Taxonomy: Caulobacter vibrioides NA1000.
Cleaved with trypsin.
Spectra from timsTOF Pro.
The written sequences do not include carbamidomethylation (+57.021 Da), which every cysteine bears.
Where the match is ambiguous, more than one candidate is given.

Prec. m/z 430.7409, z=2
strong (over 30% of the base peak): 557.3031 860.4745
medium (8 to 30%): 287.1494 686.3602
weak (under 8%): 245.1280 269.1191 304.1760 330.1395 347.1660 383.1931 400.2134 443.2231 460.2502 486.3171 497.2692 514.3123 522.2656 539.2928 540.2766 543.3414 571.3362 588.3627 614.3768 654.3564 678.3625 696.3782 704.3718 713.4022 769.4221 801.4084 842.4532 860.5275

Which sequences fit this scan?
FRPLGDR
Confidence: 0.99

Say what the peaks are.
ion	m/z
b2-NH3	287.1494
b2	304.1760
y3-NH3	330.1395
y3	347.1660
int. PLGD	383.1931
y4-NH3	443.2231
y4	460.2502
a4	486.3171
b4	514.3123
y5-H2O	539.2928
y5-NH3	540.2766
a5	543.3414
y5	557.3031
b5	571.3362
b6	686.3602
y6-NH3	696.3782
y6	713.4022
prec	860.4745

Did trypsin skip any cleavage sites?
No site was missed.

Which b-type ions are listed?
b2, b4, b5 and b6.

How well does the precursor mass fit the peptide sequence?
From the calculated m/z, 430.7405, an error of +0.9 ppm follows.